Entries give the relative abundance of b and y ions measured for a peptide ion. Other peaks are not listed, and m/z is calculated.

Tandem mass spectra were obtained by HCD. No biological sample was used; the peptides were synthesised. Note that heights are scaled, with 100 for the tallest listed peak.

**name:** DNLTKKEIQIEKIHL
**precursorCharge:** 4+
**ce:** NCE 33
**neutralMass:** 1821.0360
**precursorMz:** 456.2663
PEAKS
132.102; 100% = y(1) / 191.626; 1% = y(3)++ / 230.077; 69% = b(2) / 255.674; 3% = y(4)++ / 269.161; 87% = y(2)
320.195; 7% = y(5)++ / 343.161; 5% = b(3) / 376.737; 15% = y(6)++ / 417.587; 6% = y(10)+++ / 438.242; 4% = b(11)+++
440.766; 12% = y(7)++ / 444.209; 3% = b(4) / 460.285; 9% = y(11)+++ / 471.766; 4% = b(8)++ / 493.968; 41% = y(12)+++
497.308; 15% = y(8)++ / 510.340; 24% = y(4) / 531.663; 39% = y(13)+++ / 535.796; 2% = b(9)++ / 561.830; 13% = y(9)++
569.677; 7% = y(14)+++ / 625.877; 18% = y(10)++ / 639.382; 29% = y(5) / 656.859; 2% = b(11)++ / 689.924; 9% = y(11)++
740.448; 13% = y(12)++ / 752.466; 21% = y(6) / 880.525; 4% = y(7) / 993.609; 2% = y(8) / 1122.652; 2% = y(9)

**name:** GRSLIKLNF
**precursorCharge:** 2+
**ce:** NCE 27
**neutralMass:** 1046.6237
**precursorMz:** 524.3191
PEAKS
166.086; 76% = y(1) / 214.130; 7% = b(2) / 280.129; 62% = y(2) / 384.758; 36% = b(7)++ / 393.213; 14% = y(3)
414.246; 9% = b(4) / 441.780; 69% = b(8)++ / 521.308; 17% = y(4) / 527.330; 100% = b(5) / 655.425; 78% = b(6)
768.509; 85% = b(7)

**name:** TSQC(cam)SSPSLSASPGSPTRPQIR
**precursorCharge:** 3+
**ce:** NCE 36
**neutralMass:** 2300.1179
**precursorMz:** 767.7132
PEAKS
175.119; 15% = y(1) / 189.087; 5% = b(2) / 288.203; 1% = y(2) / 317.146; 4% = b(3) / 416.262; 1% = y(3)
434.262; 3% = y(7)++ / 477.176; 3% = b(4) / 477.778; 1% = y(8)++ / 513.314; 12% = y(4) / 554.815; 14% = y(10)++
598.331; 9% = y(11)++ / 633.849; 9% = y(12)++ / 677.365; 23% = y(13)++ / 733.907; 12% = y(14)++ / 777.423; 12% = y(15)++
825.950; 100% = y(16)++ / 867.516; 2% = y(7) / 869.466; 29% = y(17)++ / 912.982; 43% = y(18)++ / 954.548; 1% = y(8)
992.997; 35% = y(19)++ / 1011.569; 1% = y(9) / 1057.026; 4% = y(20)++ / 1100.542; 1% = y(21)++ / 1108.622; 5% = y(10)
1195.654; 2% = y(11) / 1266.691; 1% = y(12) / 1353.723; 1% = y(13)

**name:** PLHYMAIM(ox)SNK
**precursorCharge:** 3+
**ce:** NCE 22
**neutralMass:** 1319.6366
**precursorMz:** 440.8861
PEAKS
131.081; 4% = y(2)++ / 147.113; 5% = y(1) / 174.605; 1% = b(3)++ / 211.144; 6% = b(2) / 248.115; 6% = y(4)++
256.137; 15% = b(4)++ / 261.156; 4% = y(2) / 304.657; 32% = y(5)++ / 321.657; 46% = b(5)++ / 340.176; 10% = y(6)++
357.176; 59% = b(6)++ / 405.696; 7% = y(7)++ / 413.718; 17% = b(7)++ / 487.228; 17% = y(8)++ / 487.235; 17% = b(8)++
495.223; 100% = y(4) / 511.266; 50% = b(4) / 555.757; 9% = y(9)++ / 608.307; 50% = y(5) / 612.299; 17% = y(10)++
642.307; 21% = b(5) / 679.344; 84% = y(6) / 713.344; 89% = b(6) / 810.385; 11% = y(7) / 826.428; 12% = b(7)
973.448; 5% = y(8) / 973.463; 5% = b(8)

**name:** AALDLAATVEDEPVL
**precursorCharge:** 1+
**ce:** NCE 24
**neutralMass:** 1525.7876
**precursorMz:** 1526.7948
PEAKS
328.223; 6% = y(3) / 371.193; 2% = b(4) / 457.266; 2% = y(4) / 484.277; 5% = b(5) / 555.314; 13% = b(6)
572.293; 1% = y(5) / 626.351; 20% = b(7) / 701.335; 2% = y(6) / 727.398; 21% = b(8) / 800.404; 7% = y(7)
826.467; 24% = b(9) / 901.451; 10% = y(8) / 955.509; 22% = b(10) / 972.488; 8% = y(9) / 1043.526; 4% = y(10)
1070.536; 27% = b(11) / 1156.610; 1% = y(11) / 1199.579; 100% = b(12) / 1271.637; 1% = y(12) / 1296.632; 4% = b(13)
1384.721; 1% = y(13) / 1395.700; 16% = b(14)